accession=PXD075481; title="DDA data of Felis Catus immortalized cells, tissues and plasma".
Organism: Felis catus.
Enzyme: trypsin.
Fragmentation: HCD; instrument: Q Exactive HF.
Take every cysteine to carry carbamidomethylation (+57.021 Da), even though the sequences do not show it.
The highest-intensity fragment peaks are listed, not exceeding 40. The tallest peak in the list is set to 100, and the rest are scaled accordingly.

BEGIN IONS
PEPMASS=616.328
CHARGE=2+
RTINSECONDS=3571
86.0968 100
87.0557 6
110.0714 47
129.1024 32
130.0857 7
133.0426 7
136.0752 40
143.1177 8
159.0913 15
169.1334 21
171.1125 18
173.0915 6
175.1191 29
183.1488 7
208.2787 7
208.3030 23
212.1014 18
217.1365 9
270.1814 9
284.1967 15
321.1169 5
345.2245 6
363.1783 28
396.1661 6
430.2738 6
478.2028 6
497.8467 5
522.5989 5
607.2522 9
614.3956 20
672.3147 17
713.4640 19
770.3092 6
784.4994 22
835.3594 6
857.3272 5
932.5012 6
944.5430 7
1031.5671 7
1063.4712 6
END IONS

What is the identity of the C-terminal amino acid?
The residue is arginine (R).

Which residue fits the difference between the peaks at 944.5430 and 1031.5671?
The gap equals 87.0241 and corresponds to serine (S), which has a residue mass of 87.0320.

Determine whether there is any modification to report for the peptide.
None.

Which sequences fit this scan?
{"EASCAVNLVLR": "99%"}

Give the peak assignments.
86.0968 Imm-L/I, 87.0557 Imm-N, 133.0426 Imm-C(cam), 173.0915 a2, 175.1191 y1, 614.3956 y5, 713.4640 y6, 784.4994 y7, 944.5430 y8, 1031.5671 y9

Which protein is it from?
non-specific serine/threonine protein kinase (STK39, A0ABI7Z1A7), residues 445 to 455.